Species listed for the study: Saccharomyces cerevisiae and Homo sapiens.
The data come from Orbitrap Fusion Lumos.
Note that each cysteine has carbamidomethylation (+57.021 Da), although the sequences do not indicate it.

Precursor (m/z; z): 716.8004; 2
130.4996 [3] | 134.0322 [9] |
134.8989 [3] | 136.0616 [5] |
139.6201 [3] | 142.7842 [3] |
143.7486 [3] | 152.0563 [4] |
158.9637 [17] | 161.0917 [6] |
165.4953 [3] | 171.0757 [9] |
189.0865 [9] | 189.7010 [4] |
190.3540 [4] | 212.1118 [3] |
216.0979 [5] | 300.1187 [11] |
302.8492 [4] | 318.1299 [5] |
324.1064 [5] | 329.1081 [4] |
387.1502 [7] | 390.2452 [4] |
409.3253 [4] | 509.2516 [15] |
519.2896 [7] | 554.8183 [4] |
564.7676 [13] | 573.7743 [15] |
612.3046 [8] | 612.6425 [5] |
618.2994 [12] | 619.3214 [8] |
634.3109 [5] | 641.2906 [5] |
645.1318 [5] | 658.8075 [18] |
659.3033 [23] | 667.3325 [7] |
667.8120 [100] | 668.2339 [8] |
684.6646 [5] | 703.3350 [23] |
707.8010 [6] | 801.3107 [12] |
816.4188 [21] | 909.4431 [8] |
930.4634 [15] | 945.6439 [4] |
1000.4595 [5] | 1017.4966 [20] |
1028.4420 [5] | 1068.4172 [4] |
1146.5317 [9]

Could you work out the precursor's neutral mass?
Multiplying (m/z − 1.00728) by 2 gives a neutral mass of 1431.586 Da.

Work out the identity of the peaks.
ion	m/z
y3	390.2452
y4	519.2896
y5	634.3109
y6	801.3107
y8	1028.4420
b2	189.0865
b3	318.1299
y6-H3PO4	703.3350
y7-H3PO4	816.4188
y8-H3PO4	930.4634
y9-H3PO4	1017.4966
y9-H3PO4^2	509.2516
y10-H3PO4	1146.5317
y10-H3PO4^2	573.7743
b2-H2O	171.0757
b3-H2O	300.1187
b4-H2O	387.1502
a2	161.0917
p-H3PO4^2	667.8120
p-H2O^2	707.8010

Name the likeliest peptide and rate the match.
STESNIS[Phospho]DEKSR (99%)

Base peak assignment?
mz=667.8120; ion=p-H3PO4^2; description=the whole peptide after loss of phosphoric acid

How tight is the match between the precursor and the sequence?
Calculated m/z 716.8012 implies an error of -1.1 ppm.

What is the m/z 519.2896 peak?
The signal at m/z 519.2896 is annotated y4: the last 4 residues (EKSR), charge 1+.

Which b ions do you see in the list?
b2 and b3.